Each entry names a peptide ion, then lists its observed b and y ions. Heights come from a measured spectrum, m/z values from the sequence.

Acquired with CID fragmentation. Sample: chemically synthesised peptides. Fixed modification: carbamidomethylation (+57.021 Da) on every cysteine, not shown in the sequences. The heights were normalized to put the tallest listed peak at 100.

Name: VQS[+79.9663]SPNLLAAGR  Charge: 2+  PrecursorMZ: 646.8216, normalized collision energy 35
1118.524 : 2 b11+
1065.509 : 60 y10+
1061.503 : 7 b10+
990.466 : 5 b9+
919.428 : 6 b8+
898.510 : 32 y9+
811.478 : 100 y8+
806.344 : 8 b7+
714.426 : 7 y7+
693.260 : 5 b6+
600.383 : 8 y6+
579.217 : 7 b5+
533.258 : 3 y10++
487.299 : 45 y5+
482.165 : 4 b4+
449.759 : 3 y9++
406.243 : 2 y8++
395.133 : 9 b3+
374.215 : 82 y4+
357.716 : 6 y7++
303.178 : 37 y3+
300.695 : 1 y6++
232.140 : 18 y2+
228.134 : 27 b2+

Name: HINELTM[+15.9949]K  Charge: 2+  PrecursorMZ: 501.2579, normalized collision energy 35
864.450 : 29 y7+
855.403 : 9 b7+
751.365 : 100 y6+
708.367 : 7 b6+
637.323 : 7 y5+
607.320 : 9 b5+
508.280 : 6 y4+
494.236 : 13 b4+
432.728 : 2 y7++
428.205 : 2 b7++
395.196 : 7 y3+
376.186 : 1 y6++
365.193 : 2 b3+
294.148 : 7 y2+
251.150 : 37 b2+
147.113 : 1 y1+

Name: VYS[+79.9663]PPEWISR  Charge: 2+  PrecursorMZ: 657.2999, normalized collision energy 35
1052.449 : 5 b8+
1051.461 : 10 y8+
884.462 : 31 y7+
787.410 : 7 y6+
753.286 : 1 b6+
690.357 : 6 y5+
624.243 : 3 b5+
607.766 : 100 y9++
561.314 : 7 y4+
527.190 : 3 b4+
526.234 : 59 y8++
442.735 : 13 y7++
430.137 : 13 b3+
394.208 : 2 y6++
375.235 : 6 y3+
263.139 : 5 b2+
262.151 : 4 y2+

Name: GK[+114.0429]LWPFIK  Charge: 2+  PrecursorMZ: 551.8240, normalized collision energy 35
956.535 : 8 b7+
843.451 : 6 b6+
803.481 : 43 y6+
696.383 : 4 b5+
690.397 : 60 y5+
599.330 : 63 b4+
504.318 : 100 y4+
478.771 : 10 b7++
422.229 : 6 b6++
413.251 : 76 b3+
407.265 : 5 y3+
402.244 : 1 y6++
345.702 : 3 y5++
300.167 : 50 b2+
260.197 : 10 y2+
252.663 : 8 y4++